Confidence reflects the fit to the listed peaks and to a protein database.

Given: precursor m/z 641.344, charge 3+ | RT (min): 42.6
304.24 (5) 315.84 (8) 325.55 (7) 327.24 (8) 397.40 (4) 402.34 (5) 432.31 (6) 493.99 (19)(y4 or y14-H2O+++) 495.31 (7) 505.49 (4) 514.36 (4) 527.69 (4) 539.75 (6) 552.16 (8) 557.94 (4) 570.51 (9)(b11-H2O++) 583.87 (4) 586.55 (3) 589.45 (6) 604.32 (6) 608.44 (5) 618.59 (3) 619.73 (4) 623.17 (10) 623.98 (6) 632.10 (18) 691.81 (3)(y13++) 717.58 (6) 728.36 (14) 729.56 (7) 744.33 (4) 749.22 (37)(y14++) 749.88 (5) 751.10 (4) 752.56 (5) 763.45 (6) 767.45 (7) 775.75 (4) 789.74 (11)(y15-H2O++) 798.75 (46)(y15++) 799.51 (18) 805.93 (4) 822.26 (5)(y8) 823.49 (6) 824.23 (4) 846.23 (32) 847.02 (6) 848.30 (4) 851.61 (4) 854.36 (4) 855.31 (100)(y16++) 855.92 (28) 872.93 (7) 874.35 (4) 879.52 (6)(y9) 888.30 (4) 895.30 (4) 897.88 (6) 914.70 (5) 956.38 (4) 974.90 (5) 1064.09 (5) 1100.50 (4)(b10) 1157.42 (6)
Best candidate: VLIVDDFLKGGGTIN(deam)GM(ox)R (95%)
Modified residues: deamidation on N15 and oxidation on M17; Molecular formula: C84H140N22O27S; Calculated mass: 1920.9979 Da; Intensity explained: 40%; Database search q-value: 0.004; Protein match: Purine operon repressor PurR (C8U37_10353, A0A2T5IPD0); Protein positions: 199-216; Protein's organism: Trichococcus patagoniensis; Precursor neutral mass: 1921.010 Da; Residues whose order the peaks leave open: V1-L2, D6-K9, G11-R18

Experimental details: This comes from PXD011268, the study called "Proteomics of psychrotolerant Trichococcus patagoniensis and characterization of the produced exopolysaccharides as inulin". The sample was sourced from Trichococcus patagoniensis. Conditions of this sample: strain: DSM 18806T; material: cells; treatment: growth at 0 °C; extract: French press lysate, in-gel tryptic digest; fraction: gel slice d. The sample was digested using trypsin. Fragment spectra were generated by CID and measured on LTQ Orbitrap. Low-resolution MS/MS; allow 0.5 m/z on fragment masses.